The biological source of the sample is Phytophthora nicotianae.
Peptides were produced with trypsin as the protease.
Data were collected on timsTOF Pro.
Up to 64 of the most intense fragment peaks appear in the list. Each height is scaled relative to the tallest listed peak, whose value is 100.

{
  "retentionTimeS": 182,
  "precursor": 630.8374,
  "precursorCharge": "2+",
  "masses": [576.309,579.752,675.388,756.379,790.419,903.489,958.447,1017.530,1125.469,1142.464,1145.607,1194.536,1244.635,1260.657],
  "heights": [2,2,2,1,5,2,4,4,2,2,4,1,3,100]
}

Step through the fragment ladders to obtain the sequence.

A precursor at m/z 630.8374 with charge 2+ means a neutral mass of 1259.660 Da.

Stepping through the y ions from the C-terminus, beginning from water plus a proton (19.018):
y ion 576.309: +557.291 = unidentified residues
y ion 675.388: +99.079 = V
y ion 790.419: +115.031 = D
y ion 903.489: +113.070 = L/I
y ion 1017.530: +114.041 = N
y ion 1145.607: +128.077 = K
From the final y ion to the full peptide (MH+): 115.06 = D

With a proton (1.007) as the starting point, the b ladder from the N-terminus reads:
b ion 756.379: +755.372 = unidentified residues
b ion 958.447: +202.068 = a gap (could be A + M, or D + S, in either order)
MH+ less water exceeds the last b ion by 284.21, corresponding to a gap (could be K + R, in either order)

Given the precursor mass, the b ion at 756.379 and the y ion at 576.309 break bonds that are 71.01 apart: A

The steps fix DKNLDVA(202.068 Da)(284.21 Da), where a mass stands for residues that they leave open. I and L are not distinguished.

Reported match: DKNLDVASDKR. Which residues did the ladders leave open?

SD accounts for the 202.068 gap (calc. 202.059).
KR accounts for the 284.21 gap (calc. 284.196).
Total: 1259.647 Da calculated, 1259.660 Da from the precursor.

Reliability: firm, 99%
Assignments: 576.309 y5; 675.388 y6; 756.379 b7; 790.419 y7; 903.489 y8; 958.447 b9; 1017.530 y9; 1145.607 y10; 1260.657 p